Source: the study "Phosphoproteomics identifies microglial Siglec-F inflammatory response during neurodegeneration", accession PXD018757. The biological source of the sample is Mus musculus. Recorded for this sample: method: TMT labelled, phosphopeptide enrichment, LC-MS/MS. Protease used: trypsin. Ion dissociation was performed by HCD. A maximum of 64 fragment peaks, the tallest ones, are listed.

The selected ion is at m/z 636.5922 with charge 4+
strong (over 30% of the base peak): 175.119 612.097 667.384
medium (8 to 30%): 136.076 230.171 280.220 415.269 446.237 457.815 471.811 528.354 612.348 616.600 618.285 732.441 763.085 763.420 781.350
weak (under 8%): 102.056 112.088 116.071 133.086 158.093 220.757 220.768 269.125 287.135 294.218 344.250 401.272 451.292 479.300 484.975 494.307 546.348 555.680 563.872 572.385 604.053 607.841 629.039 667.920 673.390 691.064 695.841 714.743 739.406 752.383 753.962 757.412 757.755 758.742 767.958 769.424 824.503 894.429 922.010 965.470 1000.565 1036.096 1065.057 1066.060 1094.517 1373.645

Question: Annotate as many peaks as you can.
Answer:
* 175.119 = y1 +R
* 446.237 = y4 +AAE
* 618.285 = y6 +GD
* 781.350 = y7 +Y
* 894.429 = y8 +L
* 965.470 = y9 +A
* 1094.517 = y10 +E
* 294.218 = b1^2 +[+229.1629]-K[+229.1629]
* 415.269 = b3^2 +QN
* 471.811 = b4^2 +L
* 528.354 = b5^2 +L
* 563.872 = b6^2 +A
* 158.093 = y1-NH3
* 287.135 = y2-NH3
* 695.841 = y13-H3PO4^2
* 752.383 = y14-H3PO4^2
* 1000.565 = b14-H3PO4^2
* 1036.096 = b15-H3PO4^2
* 612.097 = p-H3PO4^4
* 102.056 = immonium E
* 112.088 = immonium R-NH3
* 136.076 = immonium Y
* 230.171 = whole tag
* 612.348 = p-H3PO4^4 M+1

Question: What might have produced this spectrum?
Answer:
- [+229.1629]-K[+229.1629]QNLLAS[+79.9663]REALYGDAAER - 99%